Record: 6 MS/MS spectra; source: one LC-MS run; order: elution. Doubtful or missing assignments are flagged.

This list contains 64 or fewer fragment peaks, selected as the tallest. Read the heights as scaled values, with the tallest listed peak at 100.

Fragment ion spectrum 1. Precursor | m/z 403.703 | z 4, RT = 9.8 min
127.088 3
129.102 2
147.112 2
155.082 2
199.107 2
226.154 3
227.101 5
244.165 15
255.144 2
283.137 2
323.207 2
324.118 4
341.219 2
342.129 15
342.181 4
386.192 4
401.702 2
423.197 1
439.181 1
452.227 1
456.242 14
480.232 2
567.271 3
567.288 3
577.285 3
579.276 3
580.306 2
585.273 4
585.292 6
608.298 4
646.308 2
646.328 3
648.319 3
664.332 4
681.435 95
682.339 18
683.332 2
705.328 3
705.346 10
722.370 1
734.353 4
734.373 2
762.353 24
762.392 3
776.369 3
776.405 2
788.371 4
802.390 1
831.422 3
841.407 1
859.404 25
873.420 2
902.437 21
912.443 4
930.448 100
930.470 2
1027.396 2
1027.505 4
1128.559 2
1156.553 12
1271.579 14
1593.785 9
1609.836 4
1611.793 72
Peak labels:
- a2+, 127.088
- y1-H2O+, 129.102
- y1+, 147.112
- b2+, 155.082
- int. EP-CO, 199.107
- y2-H2O+, 226.154
- int. EP, 227.101
- y2+, 244.165
- a4+, 255.144
- b4+, 283.137
- y3-H2O+, 323.207
- int. PED-H2O, 324.118
- y3+, 341.219
- int. PED, 342.129
- b12+++, 386.192
- int. PEDP, 439.181
- y4+, 456.242
- int. HRGE, 480.232
- y5-H2O+, 567.271
- y5+, 585.292
- y6-H2O+, 664.332
- y6+, 682.339
- y6+ isotope, 683.332
- a8+, 734.373
- b8+, 762.353
- a9+, 831.422
- b9-H2O+, 841.407
- b9+, 859.404
- b10-H2O+, 912.443
- b10+, 930.448
- b11+, 1027.505
- a12+, 1128.559
- b12+, 1156.553
- b13+, 1271.579
- parent+, 1611.793
Top candidate: GPGAHRGEPAPEDPPK (confidence 0.99)
Modified residues: none
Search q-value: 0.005
Species: Homo sapiens
Precursor neutral mass: 1610.783 Da

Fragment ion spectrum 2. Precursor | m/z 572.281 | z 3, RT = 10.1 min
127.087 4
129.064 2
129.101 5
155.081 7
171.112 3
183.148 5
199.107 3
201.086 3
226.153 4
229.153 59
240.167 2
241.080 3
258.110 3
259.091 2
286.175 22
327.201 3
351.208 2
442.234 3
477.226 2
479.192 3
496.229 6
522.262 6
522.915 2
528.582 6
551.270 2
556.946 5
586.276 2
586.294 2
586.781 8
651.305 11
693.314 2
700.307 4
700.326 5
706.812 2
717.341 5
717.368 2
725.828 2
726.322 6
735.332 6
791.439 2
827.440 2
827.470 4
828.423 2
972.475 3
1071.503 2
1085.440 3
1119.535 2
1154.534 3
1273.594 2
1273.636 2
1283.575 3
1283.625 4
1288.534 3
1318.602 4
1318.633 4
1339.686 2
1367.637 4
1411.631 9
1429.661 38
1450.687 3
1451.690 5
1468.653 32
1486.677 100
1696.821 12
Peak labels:
- int. GP-CO, 127.087
- int. GA, 129.064
- int. GP, 155.081
- a2+, 171.112
- b2+, 199.107
- int. AE, 201.086
- int. PK, 226.153
- y2+, 229.153
- int. EE-H2O, 241.080
- int. EQ, 258.110
- int. EE, 259.091
- y3+, 286.175
- b3+, 327.201
- b4+, 442.234
- b11++, 522.262
- b6+, 586.276
- b12++, 586.781
- b13++, 651.305
- b7+, 700.326
- b14-NH3++, 706.812
- y7-NH3+, 726.322
- b15-NH3++, 735.332
- b8+, 828.423
- b10+, 972.475
- b12-H2O+, 1154.534
- y13+, 1273.594
- b13-H2O+, 1283.575
- b14-H2O+, 1411.631
- b14+, 1429.661
- b15-H2O+, 1468.653
- b15+, 1486.677
Top candidate: TPKDGSNKSGAEEQGPI (confidence 0.99)
Modified residues: none
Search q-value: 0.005
Species: Homo sapiens
Precursor neutral mass: 1713.821 Da

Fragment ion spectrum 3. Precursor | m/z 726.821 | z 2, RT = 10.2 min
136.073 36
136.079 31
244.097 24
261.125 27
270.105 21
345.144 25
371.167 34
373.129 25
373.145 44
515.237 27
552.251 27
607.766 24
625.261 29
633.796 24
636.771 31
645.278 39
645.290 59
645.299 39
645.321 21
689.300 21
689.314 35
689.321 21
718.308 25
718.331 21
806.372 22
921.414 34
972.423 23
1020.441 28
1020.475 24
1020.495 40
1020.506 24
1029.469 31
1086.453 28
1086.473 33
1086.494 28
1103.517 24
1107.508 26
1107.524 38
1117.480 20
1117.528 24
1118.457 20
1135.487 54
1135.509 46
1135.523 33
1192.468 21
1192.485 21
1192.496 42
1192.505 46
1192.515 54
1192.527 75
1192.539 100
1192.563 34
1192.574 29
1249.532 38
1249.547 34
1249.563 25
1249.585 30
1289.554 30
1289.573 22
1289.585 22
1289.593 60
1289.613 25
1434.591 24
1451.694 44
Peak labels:
- Y immonium, 136.073
- y3-NH3+, 244.097
- b2+, 261.125
- int. PGD, 270.105
- b13++, 625.261
- y14-NH3++, 636.771
- y14++, 645.290
- b14++, 689.300
- parent-NH3++, 718.308
- y9+, 806.372
- y10+, 921.414
- y11+, 1020.475
- a11+, 1107.508
- b11-H2O+, 1117.480
- b11-NH3+, 1118.457
- y12+, 1135.487
- b11+, 1135.509
- y13+, 1192.515
- b12+, 1192.527
- b13+, 1249.547
- y14+, 1289.573
Top candidate: YPGDVDRSSSAGGQG (confidence 0.98)
Modified residues: none
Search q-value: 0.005
Species: Homo sapiens
Precursor neutral mass: 1451.627 Da

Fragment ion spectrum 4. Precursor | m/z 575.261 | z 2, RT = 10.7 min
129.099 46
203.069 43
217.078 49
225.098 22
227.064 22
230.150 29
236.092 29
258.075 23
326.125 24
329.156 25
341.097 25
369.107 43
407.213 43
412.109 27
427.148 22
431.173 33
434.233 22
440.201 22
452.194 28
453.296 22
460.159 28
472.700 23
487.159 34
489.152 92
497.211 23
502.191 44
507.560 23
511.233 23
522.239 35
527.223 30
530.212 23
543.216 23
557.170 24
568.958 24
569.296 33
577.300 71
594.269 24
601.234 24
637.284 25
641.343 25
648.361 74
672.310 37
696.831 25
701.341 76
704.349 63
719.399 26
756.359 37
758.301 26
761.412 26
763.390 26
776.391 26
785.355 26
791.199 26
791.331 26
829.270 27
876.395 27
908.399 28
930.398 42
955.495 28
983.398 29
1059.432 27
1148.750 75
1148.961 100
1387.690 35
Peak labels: -
Top candidate: no confident match
Precursor neutral mass: 1148.507 Da

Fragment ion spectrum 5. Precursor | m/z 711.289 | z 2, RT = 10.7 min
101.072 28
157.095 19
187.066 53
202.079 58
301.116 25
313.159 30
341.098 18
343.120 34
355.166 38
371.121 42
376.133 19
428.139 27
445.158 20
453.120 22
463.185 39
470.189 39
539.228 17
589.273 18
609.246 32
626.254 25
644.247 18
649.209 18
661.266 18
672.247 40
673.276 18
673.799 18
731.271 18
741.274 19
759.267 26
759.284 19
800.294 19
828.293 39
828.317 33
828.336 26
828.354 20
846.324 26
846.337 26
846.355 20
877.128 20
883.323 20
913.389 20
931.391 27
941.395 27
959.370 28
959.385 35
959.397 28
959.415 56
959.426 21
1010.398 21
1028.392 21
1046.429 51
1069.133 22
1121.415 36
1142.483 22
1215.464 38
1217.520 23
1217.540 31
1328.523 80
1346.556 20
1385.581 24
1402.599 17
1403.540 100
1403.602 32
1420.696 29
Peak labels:
- a2+, 157.095
- y2-H2O+, 187.066
- int. NGE, 301.116
- b4+, 313.159
- int. PGAE, 355.166
- y4+, 376.133
- y5-H2O+, 445.158
- y5+, 463.185
- int. PGAED, 470.189
- b6-H2O+, 539.228
- b7-H2O+, 626.254
- b7+, 644.247
- b8-H2O+, 741.274
- b8+, 759.284
- b9-H2O+, 828.293
- b9+, 846.324
- b10-H2O+, 941.395
- b10+, 959.397
- b11-H2O+, 1028.392
- b11+, 1046.429
- b12-H2O+, 1142.483
- b13+, 1217.520
- b14-H2O+, 1328.523
- b14+, 1346.556
Top candidate: SPGAEDSDSLSNGEG (confidence 0.98)
Modified residues: none
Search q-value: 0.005
Species: Homo sapiens
Precursor neutral mass: 1420.563 Da

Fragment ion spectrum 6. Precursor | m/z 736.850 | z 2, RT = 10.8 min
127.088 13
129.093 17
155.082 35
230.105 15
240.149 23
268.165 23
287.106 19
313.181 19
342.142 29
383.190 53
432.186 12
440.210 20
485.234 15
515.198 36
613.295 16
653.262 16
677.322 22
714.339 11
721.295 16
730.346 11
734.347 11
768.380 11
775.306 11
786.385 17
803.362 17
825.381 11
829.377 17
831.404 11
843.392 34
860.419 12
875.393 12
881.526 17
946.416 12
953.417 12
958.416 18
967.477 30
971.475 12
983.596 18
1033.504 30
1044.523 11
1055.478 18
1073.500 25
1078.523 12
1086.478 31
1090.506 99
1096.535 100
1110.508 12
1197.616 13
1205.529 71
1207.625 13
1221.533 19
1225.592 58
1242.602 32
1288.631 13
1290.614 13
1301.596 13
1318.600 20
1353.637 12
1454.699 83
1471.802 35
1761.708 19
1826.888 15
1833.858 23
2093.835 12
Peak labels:
- a2+, 127.088
- b2+, 155.082
- y2-H2O+, 230.105
- b3+, 268.165
- b4+, 383.190
- b5+, 440.210
- b13++, 613.295
- b14++, 677.322
- y7+, 721.295
- y8-H2O+, 831.404
- b11+, 967.477
- y10+, 1033.504
- y11-NH3+, 1073.500
- b12-H2O+, 1078.523
- y11+, 1090.506
- b12+, 1096.535
- y12+, 1205.529
- b13+, 1225.592
- y13-NH3+, 1301.596
- y13+, 1318.600
- b14+, 1353.637
Top candidate: GPIDGPSKSGAEEQT (confidence 0.98)
Modified residues: none
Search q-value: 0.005
Species: Homo sapiens
Precursor neutral mass: 1471.685 Da

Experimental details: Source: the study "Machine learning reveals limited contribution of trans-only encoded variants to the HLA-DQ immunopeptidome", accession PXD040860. Derived from Homo sapiens. The sample: run type: fraction series; strain: IHW09031; material: HLA-homozygous B lymphoblastoid cells; medium: RPMI with 15% fetal bovine serum and sodium pyruvate; extract: HLA-DQ-bound peptides (SPVL3 antibody affinity eluate); fraction: RP-HPLC fraction 14. Prep note: protease digestion skipped. The peptides were measured on TripleTOF 5600.